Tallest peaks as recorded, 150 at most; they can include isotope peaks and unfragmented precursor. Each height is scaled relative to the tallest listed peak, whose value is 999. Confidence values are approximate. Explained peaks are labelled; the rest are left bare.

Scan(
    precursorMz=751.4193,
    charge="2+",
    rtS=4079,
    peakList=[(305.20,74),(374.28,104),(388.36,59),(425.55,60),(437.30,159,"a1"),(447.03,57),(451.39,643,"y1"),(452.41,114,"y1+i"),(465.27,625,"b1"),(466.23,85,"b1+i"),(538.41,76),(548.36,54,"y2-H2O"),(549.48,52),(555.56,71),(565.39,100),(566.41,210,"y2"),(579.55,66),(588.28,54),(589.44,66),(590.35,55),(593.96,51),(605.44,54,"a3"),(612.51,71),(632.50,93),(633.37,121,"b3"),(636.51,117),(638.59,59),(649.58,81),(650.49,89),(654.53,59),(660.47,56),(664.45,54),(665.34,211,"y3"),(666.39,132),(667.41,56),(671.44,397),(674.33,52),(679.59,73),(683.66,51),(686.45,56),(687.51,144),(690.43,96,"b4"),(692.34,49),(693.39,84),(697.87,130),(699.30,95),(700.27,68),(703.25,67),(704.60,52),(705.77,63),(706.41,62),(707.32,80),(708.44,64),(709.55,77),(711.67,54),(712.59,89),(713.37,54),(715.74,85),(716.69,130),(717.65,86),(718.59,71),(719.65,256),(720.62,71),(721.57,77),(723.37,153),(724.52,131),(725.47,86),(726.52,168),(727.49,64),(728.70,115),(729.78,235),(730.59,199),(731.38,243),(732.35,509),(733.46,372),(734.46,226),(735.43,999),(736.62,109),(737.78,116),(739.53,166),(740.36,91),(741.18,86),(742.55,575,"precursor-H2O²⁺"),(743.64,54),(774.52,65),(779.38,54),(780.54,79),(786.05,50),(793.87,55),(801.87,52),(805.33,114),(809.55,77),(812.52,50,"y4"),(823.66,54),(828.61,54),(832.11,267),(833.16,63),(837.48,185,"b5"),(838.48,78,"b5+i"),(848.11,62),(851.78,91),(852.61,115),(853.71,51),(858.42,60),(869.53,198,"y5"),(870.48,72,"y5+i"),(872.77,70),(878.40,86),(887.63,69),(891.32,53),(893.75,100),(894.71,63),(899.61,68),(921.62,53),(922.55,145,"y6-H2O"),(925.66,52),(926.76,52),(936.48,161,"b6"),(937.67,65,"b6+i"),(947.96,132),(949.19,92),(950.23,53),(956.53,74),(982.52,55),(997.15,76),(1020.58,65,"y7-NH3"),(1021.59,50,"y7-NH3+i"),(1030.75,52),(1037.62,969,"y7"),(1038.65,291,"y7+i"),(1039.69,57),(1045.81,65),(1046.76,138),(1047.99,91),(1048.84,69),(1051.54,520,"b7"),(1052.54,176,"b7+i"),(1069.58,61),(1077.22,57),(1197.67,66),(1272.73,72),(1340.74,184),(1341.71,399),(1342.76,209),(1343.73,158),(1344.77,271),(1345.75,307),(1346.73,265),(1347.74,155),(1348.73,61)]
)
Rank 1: (+304.21)-C(+57.02)PAGFVDK(+304.21) (confidence 98%)
Modified residues: a TMTpro tag on the N-terminus, carbamidomethylation on C1 and a TMTpro tag on K8
Monoisotopic mass: 1500.8256 Da
Intensity explained: 30%
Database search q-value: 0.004
From protein: Protein delta homolog 1 (Dlk1, O70534)
Location: 196-203
Neutral mass: 1500.824 Da

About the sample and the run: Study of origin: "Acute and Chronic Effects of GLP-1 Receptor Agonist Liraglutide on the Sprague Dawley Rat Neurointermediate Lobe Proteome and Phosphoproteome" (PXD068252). The sample under study is from Rattus norvegicus. Sample details: material: neurointermediate lobe of pituitary; strain: Sprague Dawley; fraction: 10. The digestion used trypsin. How were the spectra acquired? On Orbitrap Fusion Lumos, using CID. Fragments were measured at unit resolution, so match them within 0.5 m/z.